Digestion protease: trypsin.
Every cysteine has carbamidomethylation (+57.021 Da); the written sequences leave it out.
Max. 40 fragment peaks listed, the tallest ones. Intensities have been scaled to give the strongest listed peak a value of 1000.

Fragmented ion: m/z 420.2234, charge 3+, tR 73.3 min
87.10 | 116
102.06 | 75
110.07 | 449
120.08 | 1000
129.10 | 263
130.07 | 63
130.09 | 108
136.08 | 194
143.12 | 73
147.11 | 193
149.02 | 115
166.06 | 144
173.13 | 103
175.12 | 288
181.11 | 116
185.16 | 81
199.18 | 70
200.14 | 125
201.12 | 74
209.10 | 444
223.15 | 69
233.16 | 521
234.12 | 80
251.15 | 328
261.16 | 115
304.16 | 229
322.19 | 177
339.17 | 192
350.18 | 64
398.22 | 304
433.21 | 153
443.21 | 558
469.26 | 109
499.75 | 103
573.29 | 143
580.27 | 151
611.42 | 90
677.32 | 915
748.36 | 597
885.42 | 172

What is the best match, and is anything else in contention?
LFIHAPFEER [99%]

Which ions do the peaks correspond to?
imm E at 102.06 | imm H at 110.07 | imm F at 120.08 | y(1) at 175.12 | internal-HA-CO at 181.11 | internal-HA at 209.10 | internal-IH-CO at 223.15 | a(2) at 233.16 | internal-IH at 251.15 | b(2) at 261.16 | y(2) at 304.16 | internal-IHA at 322.19 | y(5)(2+) at 339.17 | internal-FIH at 398.22 | y(3) at 433.21 | y(7)(2+) at 443.21 | internal-FIHA at 469.26 | y(8)(2+) at 499.75 | y(9)(2+) at 573.29 | y(4) at 580.27 | y(5) at 677.32 | y(6) at 748.36 | y(7) at 885.42

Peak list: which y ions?
y1, y2, y3, y4, y5, y6, y7, y8 and y9.

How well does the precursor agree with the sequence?
The calculated m/z comes out at 420.2241, for an error of -1.8 ppm.